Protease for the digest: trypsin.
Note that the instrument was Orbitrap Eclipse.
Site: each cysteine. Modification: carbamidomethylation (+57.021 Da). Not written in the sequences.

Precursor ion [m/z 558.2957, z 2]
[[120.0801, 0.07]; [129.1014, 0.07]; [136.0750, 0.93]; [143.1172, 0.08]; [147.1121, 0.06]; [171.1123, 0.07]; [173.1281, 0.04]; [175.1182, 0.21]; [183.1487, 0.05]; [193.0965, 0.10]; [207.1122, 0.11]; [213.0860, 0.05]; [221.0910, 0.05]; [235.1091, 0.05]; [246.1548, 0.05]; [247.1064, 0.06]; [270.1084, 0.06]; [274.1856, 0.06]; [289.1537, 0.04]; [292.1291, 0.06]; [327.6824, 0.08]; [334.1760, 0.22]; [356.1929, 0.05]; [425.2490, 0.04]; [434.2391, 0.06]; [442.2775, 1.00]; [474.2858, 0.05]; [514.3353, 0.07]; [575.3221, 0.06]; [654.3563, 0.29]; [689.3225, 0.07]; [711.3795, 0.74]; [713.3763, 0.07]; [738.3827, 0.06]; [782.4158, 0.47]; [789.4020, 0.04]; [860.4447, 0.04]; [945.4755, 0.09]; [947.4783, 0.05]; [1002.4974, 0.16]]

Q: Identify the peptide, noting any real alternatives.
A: LGYAGPDPVAR
How sure: 0.99

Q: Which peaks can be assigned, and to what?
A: 442.2775 is y4+, 136.0750 is Y immonium, 711.3795 is y7+, 782.4158 is y8+, 654.3563 is y6+, 334.1760 is b3+, 175.1182 is y1+, 1002.4974 is y10+, 207.1122 is internal YA-CO, 193.0965 is internal GY-CO, 945.4755 is y9+, 143.1172 is a2+, 327.6824 is y6++, 171.1123 is b2+, 292.1291 is internal GYA, 270.1084 is internal GPD, 221.0910 is internal GY, 246.1548 is y2+, 356.1929 is y7++, 235.1091 is internal YA, 213.0860 is internal PD, 425.2490 is y4-NH3+